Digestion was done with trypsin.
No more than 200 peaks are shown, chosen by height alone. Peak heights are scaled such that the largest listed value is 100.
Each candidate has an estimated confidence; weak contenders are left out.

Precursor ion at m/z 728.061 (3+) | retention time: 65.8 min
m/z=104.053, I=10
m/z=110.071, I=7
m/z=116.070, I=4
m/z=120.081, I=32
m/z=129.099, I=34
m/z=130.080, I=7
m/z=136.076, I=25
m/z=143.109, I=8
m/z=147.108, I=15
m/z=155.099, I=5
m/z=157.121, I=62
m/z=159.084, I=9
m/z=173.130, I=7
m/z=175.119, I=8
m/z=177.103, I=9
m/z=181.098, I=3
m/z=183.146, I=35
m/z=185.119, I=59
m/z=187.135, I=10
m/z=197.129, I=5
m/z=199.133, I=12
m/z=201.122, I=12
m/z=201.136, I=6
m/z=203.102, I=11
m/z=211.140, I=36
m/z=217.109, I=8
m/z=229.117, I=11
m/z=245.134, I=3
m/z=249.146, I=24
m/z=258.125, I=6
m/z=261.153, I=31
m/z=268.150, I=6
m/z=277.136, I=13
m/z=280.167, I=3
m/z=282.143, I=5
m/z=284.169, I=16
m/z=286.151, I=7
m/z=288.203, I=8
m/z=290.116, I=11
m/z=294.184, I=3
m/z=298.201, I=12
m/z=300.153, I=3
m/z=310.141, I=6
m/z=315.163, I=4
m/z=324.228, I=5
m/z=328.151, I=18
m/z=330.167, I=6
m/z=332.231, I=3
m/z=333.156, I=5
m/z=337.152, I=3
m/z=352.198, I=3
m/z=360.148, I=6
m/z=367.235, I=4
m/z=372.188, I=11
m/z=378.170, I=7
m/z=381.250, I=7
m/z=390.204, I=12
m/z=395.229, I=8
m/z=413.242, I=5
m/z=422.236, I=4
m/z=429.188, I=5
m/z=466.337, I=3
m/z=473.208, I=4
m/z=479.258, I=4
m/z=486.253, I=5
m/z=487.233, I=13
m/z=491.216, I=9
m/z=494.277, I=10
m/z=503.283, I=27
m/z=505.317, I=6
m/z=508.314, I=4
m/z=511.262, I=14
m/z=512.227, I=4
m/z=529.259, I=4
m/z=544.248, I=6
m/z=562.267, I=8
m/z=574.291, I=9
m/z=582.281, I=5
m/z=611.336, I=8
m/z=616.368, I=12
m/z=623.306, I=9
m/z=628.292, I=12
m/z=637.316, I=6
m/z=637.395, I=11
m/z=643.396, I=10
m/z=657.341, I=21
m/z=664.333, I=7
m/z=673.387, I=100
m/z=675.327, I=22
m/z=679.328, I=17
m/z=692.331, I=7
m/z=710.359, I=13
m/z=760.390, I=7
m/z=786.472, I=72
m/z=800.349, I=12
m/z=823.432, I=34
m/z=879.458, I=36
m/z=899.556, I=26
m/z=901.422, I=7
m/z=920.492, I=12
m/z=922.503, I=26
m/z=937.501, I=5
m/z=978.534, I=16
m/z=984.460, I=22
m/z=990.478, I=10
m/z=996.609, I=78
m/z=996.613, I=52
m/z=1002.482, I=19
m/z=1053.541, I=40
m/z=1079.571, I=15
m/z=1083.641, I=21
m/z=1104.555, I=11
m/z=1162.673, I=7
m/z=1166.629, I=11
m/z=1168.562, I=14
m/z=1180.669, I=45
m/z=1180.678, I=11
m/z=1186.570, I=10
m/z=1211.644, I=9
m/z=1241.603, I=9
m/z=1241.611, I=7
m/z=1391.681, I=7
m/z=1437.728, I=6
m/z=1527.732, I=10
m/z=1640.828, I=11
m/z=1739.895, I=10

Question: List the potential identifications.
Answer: AILEM[Oxidation]TPETPSPLIGILENK [99%]

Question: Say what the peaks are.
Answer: y2 (261.153), y4 (503.283), y5 (616.368), y6 (673.387), y7 (786.472), y8 (899.556), y9 (996.609), y10 (1083.641), b5 (574.291), b9 (1002.482), b11 (1186.570), y3-H2O (372.188), y4-NH3 (486.253), y11-H2O (1162.673), b6-CH4SO (611.336), b11-H2O (1168.562), internal PSP (282.143), internal TPE-H2O (310.141), internal PLI (324.228), internal TPE (328.151), internal PLIG (381.250), internal PSPL (395.229), internal GILE (413.242), internal LEM[Oxidation]T (491.216), internal PSPLI (508.314), immonium M (104.053)

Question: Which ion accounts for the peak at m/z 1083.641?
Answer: Ion: y10. m/z: 1083.641. Corresponds to the last 10 residues (SPLIGILENK), charge 1+.

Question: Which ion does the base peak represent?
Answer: The ion y6 accounts for m/z 673.387: the last 6 residues (GILENK), charge 1+.

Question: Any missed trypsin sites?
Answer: None.

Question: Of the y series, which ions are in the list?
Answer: y2, y4, y5, y6, y7, y8, y9 and y10.